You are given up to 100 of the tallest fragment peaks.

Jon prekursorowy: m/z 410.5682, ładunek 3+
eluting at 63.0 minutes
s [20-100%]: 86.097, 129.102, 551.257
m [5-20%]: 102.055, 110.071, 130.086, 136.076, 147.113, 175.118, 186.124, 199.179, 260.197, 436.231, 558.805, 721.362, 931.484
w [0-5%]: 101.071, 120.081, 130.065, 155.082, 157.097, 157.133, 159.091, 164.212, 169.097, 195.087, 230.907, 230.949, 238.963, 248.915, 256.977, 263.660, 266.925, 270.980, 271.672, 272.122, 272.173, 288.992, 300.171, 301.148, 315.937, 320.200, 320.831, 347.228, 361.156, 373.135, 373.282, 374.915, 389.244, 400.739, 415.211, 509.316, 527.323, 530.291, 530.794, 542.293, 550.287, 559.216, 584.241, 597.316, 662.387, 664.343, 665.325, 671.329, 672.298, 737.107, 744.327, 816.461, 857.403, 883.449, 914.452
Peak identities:
* 86.097 = imm. L/I
* 101.071 = imm. Q
* 102.055 = imm. E
* 129.102 = y1-H2O
* 130.086 = y1-NH3
* 147.113 = y1
* 159.091 = imm. W
* 186.124 = int(GK)
* 260.197 = y2
* 271.672 = y4-NH3++
* 272.173 = int(WL-CO)
* 300.171 = int(WL)
* 301.148 = int(GKD)
* 373.135 = int(DEQ)
* 373.282 = y3
* 530.291 = y8++
* 530.794 = y8++ iso1
* 542.293 = b9++
* 550.287 = y9-NH3++
* 558.805 = y9++
* 559.216 = int(DEQW)
* 671.329 = b6
* 816.461 = y6
* 857.403 = b7
* 914.452 = y7-NH3
* 931.484 = y7
ID: IGKDEQWLIK (prob. 99%)
Modifications: none; Molecular formula: C57H92N14O16; Precursor mass error: +1.0 ppm; Matched intensity: 60%; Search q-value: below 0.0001; From protein: YrbG (BATR1942_11570, A0ABM5LZH8); Location: 176-185; Species: Bacillus atrophaeus; Neutral mass: 1228.683 Da; Residues the ladder does not order: E5-Q6

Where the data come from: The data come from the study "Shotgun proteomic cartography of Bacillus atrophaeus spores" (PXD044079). Organism: Bacillus atrophaeus ATCC 9372. The peptides come from proteins digested with trypsin. Acquisition was done on Q Exactive HF.